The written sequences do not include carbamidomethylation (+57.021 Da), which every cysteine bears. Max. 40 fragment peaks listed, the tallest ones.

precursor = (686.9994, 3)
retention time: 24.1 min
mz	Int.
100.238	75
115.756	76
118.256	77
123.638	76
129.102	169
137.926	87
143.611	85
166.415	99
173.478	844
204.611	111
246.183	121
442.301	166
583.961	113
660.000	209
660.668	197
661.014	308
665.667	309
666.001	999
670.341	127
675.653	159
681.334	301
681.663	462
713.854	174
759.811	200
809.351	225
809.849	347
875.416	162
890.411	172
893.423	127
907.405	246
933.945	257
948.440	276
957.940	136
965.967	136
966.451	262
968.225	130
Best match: KM[Oxidation]EDLSPSTHNM[Oxidation]DVPVVK 90%
Modifications: oxidation on M2 and oxidation on M12
Elemental formula: C86H143N23O31S2
Monoisotopic mass: 2057.9762 Da
Precursor error: +0.1 ppm
Backbone bonds with an ion: 5 of 17
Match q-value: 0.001
Protein match: Eukaryotic translation initiation factor 5A (tif51, B6K1S7)
Position in protein: 69-86
Order taken from the database: K1-L5, P7-D13, P15-V16, V17-K18
Labelled peaks: 246.183 (y2), 442.301 (y4), 670.341 (y12²⁺), 713.854 (y13²⁺), 759.811 (b13²⁺), 809.351 (b14²⁺), 907.405 (b16²⁺), 129.102 (y1-H2O), 948.440 (b17-NH3²⁺), 665.667 (prec-CH4SO³⁺), 681.334 (prec-NH3³⁺), 681.663 (prec-NH3³⁺ M+1), 809.849 (b14²⁺ M+1)

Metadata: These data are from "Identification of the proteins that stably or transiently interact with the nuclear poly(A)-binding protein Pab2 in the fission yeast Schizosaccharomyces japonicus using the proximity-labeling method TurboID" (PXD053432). Species of origin: Schizosaccharomyces japonicus. Recorded for this sample: material: vegetative cells; genotype: parental strain (untagged); treatment: no bait (parental control); extract: streptavidin enrichment of biotinylated proteins. The proteins were cleaved with trypsin. For these measurements the instrument was Orbitrap Fusion and fragmentation was done by HCD.